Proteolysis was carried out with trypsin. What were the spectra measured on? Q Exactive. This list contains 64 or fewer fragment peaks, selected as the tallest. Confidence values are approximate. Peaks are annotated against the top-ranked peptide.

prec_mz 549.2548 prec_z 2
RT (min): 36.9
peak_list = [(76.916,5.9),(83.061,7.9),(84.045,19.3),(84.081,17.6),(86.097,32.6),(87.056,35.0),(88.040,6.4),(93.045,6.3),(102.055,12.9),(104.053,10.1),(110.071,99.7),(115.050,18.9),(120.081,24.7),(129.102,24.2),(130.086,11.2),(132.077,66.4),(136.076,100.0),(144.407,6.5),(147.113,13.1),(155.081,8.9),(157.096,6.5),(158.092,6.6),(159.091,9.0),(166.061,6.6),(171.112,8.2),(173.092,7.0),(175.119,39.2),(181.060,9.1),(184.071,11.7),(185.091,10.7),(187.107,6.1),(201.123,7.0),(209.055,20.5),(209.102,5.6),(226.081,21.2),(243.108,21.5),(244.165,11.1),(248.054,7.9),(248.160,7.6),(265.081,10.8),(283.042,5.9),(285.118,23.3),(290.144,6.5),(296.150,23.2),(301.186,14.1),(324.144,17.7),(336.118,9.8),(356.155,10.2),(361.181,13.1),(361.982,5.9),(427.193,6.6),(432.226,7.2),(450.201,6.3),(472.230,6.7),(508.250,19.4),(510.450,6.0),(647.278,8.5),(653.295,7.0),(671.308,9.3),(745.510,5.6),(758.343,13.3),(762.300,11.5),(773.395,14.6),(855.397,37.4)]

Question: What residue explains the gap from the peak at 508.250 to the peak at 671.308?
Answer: Difference 163.058, in line with tyrosine (Y) (residue mass 163.063).

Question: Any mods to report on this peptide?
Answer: No, none to report.

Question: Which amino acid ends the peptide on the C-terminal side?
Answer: Arginine, R.

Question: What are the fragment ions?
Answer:
Imm-Y	136.076
y1	175.119
y7	855.397
a1	87.056
Imm-F	120.081
b2	243.108
b2-NH3	226.081
y4	508.250
Imm-Q-NH3	84.045
y6	758.343
y3	361.181
y5	671.308
b4	427.193
y1-NH3	158.092
y2	290.144
Imm-D	88.040

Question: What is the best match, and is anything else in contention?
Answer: NQPSYFADR (99%)
Likely interfering peptide: DGYDGYAAHE/2 at m/z 549.21, with y2 285.118, b3 336.118, y3 356.155, y6 647.278, y7 762.300